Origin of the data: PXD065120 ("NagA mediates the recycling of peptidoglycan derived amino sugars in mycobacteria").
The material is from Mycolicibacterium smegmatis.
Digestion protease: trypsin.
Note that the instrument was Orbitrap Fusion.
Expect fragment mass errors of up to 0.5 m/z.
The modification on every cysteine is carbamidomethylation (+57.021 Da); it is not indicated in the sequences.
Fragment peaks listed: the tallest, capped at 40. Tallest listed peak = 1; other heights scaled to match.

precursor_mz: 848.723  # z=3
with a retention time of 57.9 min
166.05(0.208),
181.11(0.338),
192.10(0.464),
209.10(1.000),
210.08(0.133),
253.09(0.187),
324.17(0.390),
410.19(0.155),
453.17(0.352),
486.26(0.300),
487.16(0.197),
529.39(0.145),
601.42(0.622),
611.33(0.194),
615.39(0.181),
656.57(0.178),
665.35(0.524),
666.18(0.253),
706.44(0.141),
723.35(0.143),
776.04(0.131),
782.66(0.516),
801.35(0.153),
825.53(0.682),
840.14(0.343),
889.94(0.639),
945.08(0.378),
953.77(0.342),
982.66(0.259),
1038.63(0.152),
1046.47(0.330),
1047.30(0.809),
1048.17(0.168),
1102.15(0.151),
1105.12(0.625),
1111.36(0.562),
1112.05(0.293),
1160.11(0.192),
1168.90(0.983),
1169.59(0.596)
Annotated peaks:
y4: 529.39
y10^2: 665.35
y13^2 +SFD: 840.14
y15^2 +QV: 953.77
y16^2 +W: 1046.47
y17^2 +E: 1111.36
y18^2 +D: 1168.90
b2 +AH: 209.10
b3 +D: 324.17
b4 +E: 453.17
b13^2: 801.35
y10-H2O^2: 656.57
y17-H2O^2: 1102.15
a2: 181.11
a5: 611.33
Putative IDs: {"AHDEWQVSFDEWAEREPERK": 0.90}
Molecular formula: C112H158N32O37
Cleavages seen: 8 of 19
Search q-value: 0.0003
Species: Mycolicibacterium smegmatis
Order not fixed by the main ion series: A1-H2, Q6-V7, S8-D10, E11-A13, E14-E16, P17-K20